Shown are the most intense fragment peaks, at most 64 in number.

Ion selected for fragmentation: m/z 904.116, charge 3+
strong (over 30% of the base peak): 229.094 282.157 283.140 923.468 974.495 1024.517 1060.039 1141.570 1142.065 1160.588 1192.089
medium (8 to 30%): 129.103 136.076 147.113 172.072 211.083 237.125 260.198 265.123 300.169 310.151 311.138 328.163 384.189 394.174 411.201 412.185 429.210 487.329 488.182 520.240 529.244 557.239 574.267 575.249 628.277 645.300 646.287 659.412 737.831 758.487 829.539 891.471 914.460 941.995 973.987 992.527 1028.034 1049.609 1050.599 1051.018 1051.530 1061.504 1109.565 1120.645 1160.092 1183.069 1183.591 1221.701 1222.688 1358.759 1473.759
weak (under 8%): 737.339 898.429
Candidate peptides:
1. GNGVTYATTPM(+15.99)GADHTAGYAVTANILK | secure
Mods: oxidation on M11; Chemical formula: C117H184N32O40S; Calculated mass: 2709.3068 Da; Share of listed intensity explained: 79%; Backbone bonds with an ion: 18 of 26; Measured neutral mass: 2709.326 Da
Annotated peaks: y1-H2O+ = 129.10; imm(Y) = 136.08; y1+ = 147.11; b2+ = 172.07; b3-H2O+ = 211.08; b3+ = 229.09; y2+ = 260.20; a4+ = 300.17; b4-H2O+ = 310.15; b4-NH3+ = 311.14; b4+ = 328.16; b5-H2O+ = 411.20; b5-NH3+ = 412.19; b5+ = 429.21; y4+ = 487.33; internal PM(+15.99)GAD = 488.18; b6-H2O+ = 574.27; b6-NH3+ = 575.25; b7-H2O+ = 645.30; b7-NH3+ = 646.29; y6+ = 659.41; y7+ = 758.49; y18-CH4SO++ = 891.47; precursor-NH3+++ = 898.43; y18-H2O++ = 914.46; y18++ = 923.47; y19-CH4SO++ = 942.00; y19++ = 973.99; y19++ M+1 = 974.50; y20++ = 1024.52; y21-CH4SO++ = 1028.03; y10+ = 1049.61; y21-H2O++ = 1051.02; y21-NH3++ = 1051.53; y21++ = 1060.04; y22-CH4SO++ = 1109.57; y11+ = 1120.65; y22++ = 1141.57; y22++ M+1 = 1142.07; y23-CH4SO++ = 1160.09; y23-CH4SO++ M+1 = 1160.59; y23-H2O++ = 1183.07; y23-NH3++ = 1183.59; y23++ = 1192.09; y12+ = 1221.70; y13+ = 1358.76; y14+ = 1473.76

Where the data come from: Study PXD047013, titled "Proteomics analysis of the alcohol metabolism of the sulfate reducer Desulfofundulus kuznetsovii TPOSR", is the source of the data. The sample was taken from Desulfofundulus sp. TPOSR. The digest was prepared with trypsin. Spectra were recorded on Orbitrap Exploris 480 using HCD fragmentation.